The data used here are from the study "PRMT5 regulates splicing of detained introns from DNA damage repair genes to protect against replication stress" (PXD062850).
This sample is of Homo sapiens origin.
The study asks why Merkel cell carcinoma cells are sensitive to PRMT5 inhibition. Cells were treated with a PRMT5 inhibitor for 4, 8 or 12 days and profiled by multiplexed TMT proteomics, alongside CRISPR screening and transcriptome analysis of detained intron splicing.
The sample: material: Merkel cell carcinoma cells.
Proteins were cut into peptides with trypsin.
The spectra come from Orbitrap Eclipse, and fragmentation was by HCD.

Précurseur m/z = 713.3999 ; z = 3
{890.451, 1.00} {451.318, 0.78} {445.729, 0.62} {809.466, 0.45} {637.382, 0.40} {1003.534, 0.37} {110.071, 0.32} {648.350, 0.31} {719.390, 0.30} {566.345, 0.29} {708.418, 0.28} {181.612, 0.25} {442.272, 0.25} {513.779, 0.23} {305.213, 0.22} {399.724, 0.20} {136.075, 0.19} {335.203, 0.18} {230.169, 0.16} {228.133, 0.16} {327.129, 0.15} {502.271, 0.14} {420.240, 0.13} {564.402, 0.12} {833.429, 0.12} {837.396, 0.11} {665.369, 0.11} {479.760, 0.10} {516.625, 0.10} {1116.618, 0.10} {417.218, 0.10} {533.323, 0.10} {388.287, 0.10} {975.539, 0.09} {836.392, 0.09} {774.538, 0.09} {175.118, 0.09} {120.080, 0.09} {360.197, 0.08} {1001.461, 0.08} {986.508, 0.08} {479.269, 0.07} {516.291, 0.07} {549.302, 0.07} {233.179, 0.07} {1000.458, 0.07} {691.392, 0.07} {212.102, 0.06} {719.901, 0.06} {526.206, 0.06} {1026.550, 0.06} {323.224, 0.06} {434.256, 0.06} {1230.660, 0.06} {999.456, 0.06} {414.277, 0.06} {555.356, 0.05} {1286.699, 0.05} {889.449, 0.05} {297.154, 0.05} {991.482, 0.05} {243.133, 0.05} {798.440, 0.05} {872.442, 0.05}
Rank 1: (tmtpro)-DIDANGILNVTAADK(tmtpro)
Chance of being right: 99%
Modifications: a TMTpro tag on the N-terminus and a TMTpro tag on K15
Elemental formula: C80[13C]14H158N20[15N]4O31
Calculated mass: 2137.1876 Da
Precursor error: -4.5 ppm
Share of listed intensity explained: 51%
Bond coverage: 14 of 14
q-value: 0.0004
Taxon: Homo sapiens
Neutral mass: 2137.178 Da
Cleavage: one end was not made by the enzyme
Stretches of unproven order: none
Fragment assignments:
mz,ion
228.133,LN internal
305.213,whole tag
420.240,b1
451.318,y1
533.323,b2
566.345,y2
637.382,y3
648.350,b3
691.392,y4-NH3
708.418,y4
719.390,b4
809.466,y5
833.429,b5
872.442,b6-H2O
890.451,b6
975.539,a7
986.508,b7-NH3
1003.534,b7
1116.618,b8
1230.660,b9